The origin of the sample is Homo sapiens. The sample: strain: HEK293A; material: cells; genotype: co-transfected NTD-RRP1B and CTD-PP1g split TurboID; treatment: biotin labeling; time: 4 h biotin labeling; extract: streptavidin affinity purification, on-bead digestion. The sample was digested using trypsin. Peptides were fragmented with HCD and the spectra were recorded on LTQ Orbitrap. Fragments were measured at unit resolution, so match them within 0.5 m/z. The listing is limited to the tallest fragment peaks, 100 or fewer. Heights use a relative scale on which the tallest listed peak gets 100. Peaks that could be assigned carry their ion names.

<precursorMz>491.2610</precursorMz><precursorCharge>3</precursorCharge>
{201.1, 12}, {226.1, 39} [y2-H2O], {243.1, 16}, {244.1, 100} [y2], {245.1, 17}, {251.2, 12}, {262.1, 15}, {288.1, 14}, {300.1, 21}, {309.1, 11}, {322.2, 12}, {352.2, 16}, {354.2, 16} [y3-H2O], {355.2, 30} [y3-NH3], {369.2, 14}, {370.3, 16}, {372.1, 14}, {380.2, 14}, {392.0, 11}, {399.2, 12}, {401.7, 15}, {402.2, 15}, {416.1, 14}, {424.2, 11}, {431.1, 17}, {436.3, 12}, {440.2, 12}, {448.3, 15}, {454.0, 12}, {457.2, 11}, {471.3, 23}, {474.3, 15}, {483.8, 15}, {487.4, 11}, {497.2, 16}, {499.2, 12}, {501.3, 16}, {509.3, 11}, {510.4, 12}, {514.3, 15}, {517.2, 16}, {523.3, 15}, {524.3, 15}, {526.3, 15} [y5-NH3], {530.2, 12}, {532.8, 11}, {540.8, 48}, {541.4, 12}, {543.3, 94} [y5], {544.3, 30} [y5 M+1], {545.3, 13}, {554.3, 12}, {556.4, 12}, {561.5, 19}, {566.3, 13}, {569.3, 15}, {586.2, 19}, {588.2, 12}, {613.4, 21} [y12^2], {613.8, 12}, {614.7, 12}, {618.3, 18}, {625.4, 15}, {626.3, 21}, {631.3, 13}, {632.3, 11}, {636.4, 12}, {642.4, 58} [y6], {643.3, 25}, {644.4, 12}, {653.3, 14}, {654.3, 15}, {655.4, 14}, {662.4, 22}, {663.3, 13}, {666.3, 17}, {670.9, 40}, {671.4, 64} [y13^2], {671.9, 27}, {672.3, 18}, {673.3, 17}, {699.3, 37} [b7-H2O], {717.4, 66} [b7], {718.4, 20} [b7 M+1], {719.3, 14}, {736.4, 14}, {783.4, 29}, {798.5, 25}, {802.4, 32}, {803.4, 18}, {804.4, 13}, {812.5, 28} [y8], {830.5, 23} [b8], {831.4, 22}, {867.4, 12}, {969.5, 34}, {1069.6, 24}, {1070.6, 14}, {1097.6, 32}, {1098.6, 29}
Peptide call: MN(deam)GRTVGIVGNQPK, probability 90%
Elemental formula: C61H106N20O20S
Theoretical neutral mass: 1470.7613 Da
Backbone bonds with an ion: 7 of 13
Protein match: Propionyl-CoA carboxylase beta chain, mitochondrial (PCCB, P05166)
Residues: 347-360
Protein's organism: Homo sapiens
Residues whose order the peaks leave open: G3-V6, G10-Q12, P13-K14